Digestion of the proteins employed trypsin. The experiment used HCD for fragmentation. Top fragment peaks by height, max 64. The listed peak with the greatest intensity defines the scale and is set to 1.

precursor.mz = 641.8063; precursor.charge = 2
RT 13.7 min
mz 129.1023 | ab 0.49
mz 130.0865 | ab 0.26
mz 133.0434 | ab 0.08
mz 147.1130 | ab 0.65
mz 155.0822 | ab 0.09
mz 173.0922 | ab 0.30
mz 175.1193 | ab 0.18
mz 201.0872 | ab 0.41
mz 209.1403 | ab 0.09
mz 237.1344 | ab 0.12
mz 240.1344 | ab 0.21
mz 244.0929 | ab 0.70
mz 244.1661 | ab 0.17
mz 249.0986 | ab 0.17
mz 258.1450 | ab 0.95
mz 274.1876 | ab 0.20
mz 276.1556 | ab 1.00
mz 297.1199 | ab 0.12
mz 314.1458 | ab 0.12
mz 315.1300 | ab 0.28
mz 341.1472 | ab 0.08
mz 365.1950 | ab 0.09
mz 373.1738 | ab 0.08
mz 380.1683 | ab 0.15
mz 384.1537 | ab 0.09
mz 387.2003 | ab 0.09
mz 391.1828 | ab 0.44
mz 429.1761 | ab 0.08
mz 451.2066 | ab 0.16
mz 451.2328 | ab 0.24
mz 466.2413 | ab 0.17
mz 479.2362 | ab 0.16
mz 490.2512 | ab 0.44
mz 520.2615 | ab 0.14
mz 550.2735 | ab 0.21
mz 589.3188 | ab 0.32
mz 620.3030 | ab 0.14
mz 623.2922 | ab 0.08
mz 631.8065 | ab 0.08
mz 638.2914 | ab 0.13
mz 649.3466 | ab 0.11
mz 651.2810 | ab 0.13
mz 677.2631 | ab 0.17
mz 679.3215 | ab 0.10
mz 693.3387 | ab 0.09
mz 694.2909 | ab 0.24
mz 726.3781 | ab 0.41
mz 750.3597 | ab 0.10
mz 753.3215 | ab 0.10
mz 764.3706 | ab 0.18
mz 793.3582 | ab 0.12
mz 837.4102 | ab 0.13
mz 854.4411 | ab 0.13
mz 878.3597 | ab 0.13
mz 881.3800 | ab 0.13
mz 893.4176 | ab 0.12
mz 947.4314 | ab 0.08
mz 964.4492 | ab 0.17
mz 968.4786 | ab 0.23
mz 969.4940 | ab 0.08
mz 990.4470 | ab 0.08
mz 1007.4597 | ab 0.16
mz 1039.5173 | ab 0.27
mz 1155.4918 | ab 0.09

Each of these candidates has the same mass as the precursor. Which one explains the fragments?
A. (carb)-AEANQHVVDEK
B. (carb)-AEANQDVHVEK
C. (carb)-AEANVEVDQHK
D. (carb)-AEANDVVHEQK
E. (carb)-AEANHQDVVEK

(A)
Looking at matched b and y ions, we get 16 for A, 11 for B, 8 for C, 8 for D and 12 for E.

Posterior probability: 99%
Fragment annotation:
  129.1023 y1-H2O
  130.0865 y1-NH3
  147.1130 y1
  173.0922 EA-CO internal
  201.0872 EA internal
  209.1403 HV-CO internal
  237.1344 HV internal
  244.0929 b2
  258.1450 y2-H2O
  276.1556 y2
  297.1199 b3-H2O
  314.1458 ANQ internal
  315.1300 b3
  365.1950 QHV internal
  373.1738 y3-H2O
  380.1683 NQH internal
  391.1828 y3
  429.1761 b4
  451.2066 ANQH internal
  451.2328 HVVD internal
  479.2362 NQHV internal
  490.2512 y4
  520.2615 y9 2+
  589.3188 y5
  677.2631 b6-NH3
  694.2909 b6
  726.3781 y6
  793.3582 b7
  837.4102 y7-NH3
  854.4411 y7
  968.4786 y8
  1007.4597 b9
  1039.5173 y9